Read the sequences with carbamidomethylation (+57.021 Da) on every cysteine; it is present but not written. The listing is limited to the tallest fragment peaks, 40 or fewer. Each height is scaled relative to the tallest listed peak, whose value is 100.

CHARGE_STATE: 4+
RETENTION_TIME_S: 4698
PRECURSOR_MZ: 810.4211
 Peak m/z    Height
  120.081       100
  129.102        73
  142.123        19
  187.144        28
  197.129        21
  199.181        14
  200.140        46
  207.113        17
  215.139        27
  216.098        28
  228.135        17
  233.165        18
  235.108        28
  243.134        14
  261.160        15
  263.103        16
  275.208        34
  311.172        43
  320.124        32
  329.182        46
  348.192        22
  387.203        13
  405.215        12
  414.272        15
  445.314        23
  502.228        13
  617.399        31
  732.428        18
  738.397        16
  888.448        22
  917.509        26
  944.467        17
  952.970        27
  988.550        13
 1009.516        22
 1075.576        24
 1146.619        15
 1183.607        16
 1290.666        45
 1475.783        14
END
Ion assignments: 120.081 imm(F), 129.102 y1-H2O, 200.140 int(NL-CO), 329.182 b3, 1290.666 y14, 311.172 b3-H2O, 275.208 y2, 320.124 int(FDG), 617.399 y6, 216.098 int(TN), 235.108 int(SF), 187.144 a2, 952.970 y20^2, 215.139 b2, 917.509 y9, 1075.576 y11, 445.314 y4, 1009.516 y21^2, 348.192 int(LSF), 888.448 y19^2, 197.129 b2-H2O, 233.165 int(LF-CO), 732.428 y7, 228.135 int(NL), 207.113 int(SF-CO), 944.467 b9-NH3, 738.397 y16^2, 263.103 int(FD), 1146.619 y12, 261.160 int(LF), 243.134 int(IE), 1475.783 y16, 988.550 y10, 405.215 int(GLSF)
Candidate: LTNLFDGLSFLIEANDGKGSASAGQDTAGIKK (0.90)
Elemental formula: C141H228N38O49
Matched intensity: 91%
Bonds covered: 15 of 31
Protein: Glycine reductase complex protein GrdC (grdC, Q73R51)
Residues: 463-494
Organism: Treponema denticola

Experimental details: The sample analysed here came from Treponema denticola ATCC 35405. Experimental condition: strain: ATCC 35405. Digested with trypsin. Acquisition: HCD on Q Exactive.